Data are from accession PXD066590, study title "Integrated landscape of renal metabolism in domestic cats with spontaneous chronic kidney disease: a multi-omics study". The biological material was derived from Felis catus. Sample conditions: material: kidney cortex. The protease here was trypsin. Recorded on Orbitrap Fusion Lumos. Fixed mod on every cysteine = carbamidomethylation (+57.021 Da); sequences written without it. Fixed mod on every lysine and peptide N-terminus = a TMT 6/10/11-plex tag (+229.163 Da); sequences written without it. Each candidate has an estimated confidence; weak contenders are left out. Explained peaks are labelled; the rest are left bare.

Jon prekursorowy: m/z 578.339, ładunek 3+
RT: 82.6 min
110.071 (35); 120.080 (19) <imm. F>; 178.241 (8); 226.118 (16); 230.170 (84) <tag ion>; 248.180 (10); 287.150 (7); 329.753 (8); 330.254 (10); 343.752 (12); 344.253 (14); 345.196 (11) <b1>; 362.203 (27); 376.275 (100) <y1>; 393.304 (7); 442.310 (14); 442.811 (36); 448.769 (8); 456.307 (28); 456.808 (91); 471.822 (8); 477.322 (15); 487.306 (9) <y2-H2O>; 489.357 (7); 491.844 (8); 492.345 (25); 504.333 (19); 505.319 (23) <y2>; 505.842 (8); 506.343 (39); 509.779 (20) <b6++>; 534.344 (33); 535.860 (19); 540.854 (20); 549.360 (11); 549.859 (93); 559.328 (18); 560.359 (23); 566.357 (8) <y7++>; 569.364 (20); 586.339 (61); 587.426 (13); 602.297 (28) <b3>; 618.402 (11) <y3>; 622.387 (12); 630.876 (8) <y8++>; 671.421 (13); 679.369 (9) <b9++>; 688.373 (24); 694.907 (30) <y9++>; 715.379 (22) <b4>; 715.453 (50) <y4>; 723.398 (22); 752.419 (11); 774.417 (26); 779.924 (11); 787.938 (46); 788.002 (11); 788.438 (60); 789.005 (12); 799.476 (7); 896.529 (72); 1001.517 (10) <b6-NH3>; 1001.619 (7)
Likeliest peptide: DQEIFRPLEK, 0.99
Modified residues: only the fixed ones; Elemental formula: C73[13C]8H131N17[15N]2O22; Calculated mass: 1731.9925 Da; Share of listed intensity explained: 28%; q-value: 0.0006; Source protein: IF rod domain-containing protein (NES, A0ABI7WPZ5); Protein positions: 938-947